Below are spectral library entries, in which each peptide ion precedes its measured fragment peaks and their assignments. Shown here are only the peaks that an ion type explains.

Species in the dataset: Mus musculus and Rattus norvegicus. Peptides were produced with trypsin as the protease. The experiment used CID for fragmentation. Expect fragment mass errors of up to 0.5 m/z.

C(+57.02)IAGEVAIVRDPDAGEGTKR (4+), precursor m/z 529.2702
<pre>
(614.5,100%) y18^3,
(590.7,34%) y17^3,
(743.1,27%) y14^2,
(465.8,20%) y9^2,
(707.5,19%) y13^2,
(246.1,17%) a2,
(651.0,16%) y12^2,
(359.8,12%) y7^2,
(833.4,9%) y8,
(792.6,7%) y15^2,
(461.3,6%) y4,
(274.1,5%) b2,
(601.5,5%) y11^2,
(834.4,4%) y8 13C,
(718.4,3%) y7,
(345.2,3%) b3,
(175.1,3%) y1
</pre>
Estimated probability: 99%

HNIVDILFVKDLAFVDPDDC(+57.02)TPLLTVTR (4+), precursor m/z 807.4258
<pre>
(920.7,100%) b16^2,
(863.1,93%) b15^2,
(694.5,43%) y12^2,
(951.5,30%) b25^3,
(752.0,25%) y13^2,
(1051.7,20%) b9,
(918.0,14%) b24^3,
(476.3,13%) y4,
(685.5,13%) y6-NH3,
(704.3,12%) b12^2,
(813.6,9%) b14^2,
(900.6,9%) y8,
(674.4,8%) b6-H2O,
(692.4,7%) b6,
(781.6,7%) y7-H2O,
(1084.2,7%) b19^2,
(1052.6,7%) b9 13C,
(589.4,4%) y5
</pre>
Estimated probability: 99%

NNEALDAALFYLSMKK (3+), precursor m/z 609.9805
<pre>
(736.0,100%) y13^2,
(800.5,85%) y14^2,
(700.5,77%) y12^2,
(643.9,48%) y11^2,
(791.5,12%) y14-H2O^2,
(769.5,8%) y6,
(916.6,5%) y7,
(229.0,5%) b2,
(493.4,4%) y4,
(358.1,3%) b3,
(657.4,2%) b6
</pre>
Estimated probability: 99%

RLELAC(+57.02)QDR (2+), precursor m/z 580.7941
<pre>
(986.6,100%) b8,
(762.5,55%) y6,
(1004.6,50%) y8,
(969.5,36%) b8-NH3,
(399.3,33%) b3,
(512.4,31%) b4,
(891.5,26%) y7,
(495.4,23%) b4-NH3,
(743.4,21%) b6,
(175.1,20%) y1,
(649.4,20%) y5,
(583.4,19%) b5,
(871.5,17%) b7,
(382.2,16%) b3-NH3,
(371.3,11%) a3,
(632.4,11%) y5-NH3,
(715.4,9%) a6,
(726.4,8%) b6-NH3
</pre>
Estimated probability: 99%

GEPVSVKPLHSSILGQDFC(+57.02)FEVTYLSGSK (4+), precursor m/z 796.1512
<pre>
(755.4,100%) y7,
(873.1,95%) b17^2,
(964.7,76%) b26^3,
(854.5,67%) y8,
(946.7,62%) b18^2,
(1164.7,60%) b21^2,
(843.6,56%) b23^3,
(654.4,55%) y6,
(935.6,45%) b25^3,
(1100.2,41%) b20^2,
(983.5,41%) y9,
(1130.6,40%) y10,
(722.9,32%) b14^2,
(815.5,23%) b16^2,
(756.5,22%) y7 13C,
(926.1,21%) y16^2,
(491.3,21%) y5,
(378.2,19%) y4,
(645.9,18%) y11^2,
(569.4,18%) b6,
(737.4,17%) y7-H2O
</pre>
Estimated probability: 99%

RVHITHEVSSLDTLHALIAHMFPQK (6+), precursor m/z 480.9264
<pre>
(637.3,100%) y17^3 or b17^3,
(437.4,55%) b7^2,
(541.5,35%) y14^3,
(608.3,35%) y16^3,
(811.8,19%) y14^2,
(650.4,13%) y5,
(393.3,11%) b3,
(607.3,11%) b5,
(519.3,10%) y4,
(868.3,9%) y15^2,
(506.3,7%) b4,
(651.5,5%) y5 13C
</pre>
Estimated probability: 99%